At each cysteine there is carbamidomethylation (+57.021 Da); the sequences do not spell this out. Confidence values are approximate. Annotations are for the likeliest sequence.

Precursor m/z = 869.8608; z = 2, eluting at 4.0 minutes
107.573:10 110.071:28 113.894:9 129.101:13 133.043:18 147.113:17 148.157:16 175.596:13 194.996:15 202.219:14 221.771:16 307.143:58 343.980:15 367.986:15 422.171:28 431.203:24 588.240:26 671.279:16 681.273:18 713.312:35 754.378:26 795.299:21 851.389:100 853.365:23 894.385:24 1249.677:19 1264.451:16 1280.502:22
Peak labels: 147.113: y1 +K, 307.143: y2 +C, 422.171: y3 +D, 681.273: y5 +CV, 795.299: y6 +N, 894.385: y7 +V, 1280.502: y10 +EQE, 588.240: b5, 129.101: y1-H2O, 110.071: H immonium, 133.043: C(cam) immonium
Call: YSAHEQEVNCVDCK, probability 99%
Chemical formula: C70H107N21O27S2 | Calculated mass: 1737.7087 Da | Error: -0.9 ppm | Intensity explained: 42% | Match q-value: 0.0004

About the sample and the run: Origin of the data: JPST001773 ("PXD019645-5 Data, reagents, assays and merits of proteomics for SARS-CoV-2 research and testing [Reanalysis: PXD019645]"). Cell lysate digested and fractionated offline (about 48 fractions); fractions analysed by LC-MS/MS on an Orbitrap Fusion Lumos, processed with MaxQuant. The proteins were cleaved with trypsin. Data acquired on Orbitrap Fusion Lumos.